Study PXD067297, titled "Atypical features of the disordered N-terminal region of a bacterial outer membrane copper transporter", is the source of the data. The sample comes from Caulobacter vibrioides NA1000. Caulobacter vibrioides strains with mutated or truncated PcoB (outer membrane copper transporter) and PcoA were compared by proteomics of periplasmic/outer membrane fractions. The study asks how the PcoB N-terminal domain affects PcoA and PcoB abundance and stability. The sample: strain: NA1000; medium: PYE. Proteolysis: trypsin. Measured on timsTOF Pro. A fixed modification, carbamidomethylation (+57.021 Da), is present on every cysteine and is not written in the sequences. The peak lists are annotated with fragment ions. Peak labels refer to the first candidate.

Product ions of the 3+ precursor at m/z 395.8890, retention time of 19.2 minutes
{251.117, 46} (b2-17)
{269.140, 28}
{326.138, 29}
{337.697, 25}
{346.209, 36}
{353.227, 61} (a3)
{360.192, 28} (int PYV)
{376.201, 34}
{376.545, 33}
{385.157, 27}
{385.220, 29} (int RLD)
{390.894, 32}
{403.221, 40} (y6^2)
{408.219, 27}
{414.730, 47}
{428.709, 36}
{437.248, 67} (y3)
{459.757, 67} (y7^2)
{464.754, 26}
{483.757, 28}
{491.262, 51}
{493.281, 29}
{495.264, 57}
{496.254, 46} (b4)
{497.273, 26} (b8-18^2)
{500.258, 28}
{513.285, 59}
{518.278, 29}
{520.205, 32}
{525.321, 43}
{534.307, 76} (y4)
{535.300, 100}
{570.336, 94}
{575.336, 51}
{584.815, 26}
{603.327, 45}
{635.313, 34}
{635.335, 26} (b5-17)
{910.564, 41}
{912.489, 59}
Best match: [Gln->pyro-Glu]-QRLDRPYVR
Estimated probability: 0.98
Mods: cyclisation to pyroglutamate on the N-terminus
Elemental formula: C52H84N18O14
Error: +3.1 ppm
Explained intensity: 30%
Bond coverage: 5 of 8
Measured neutral mass: 1184.645 Da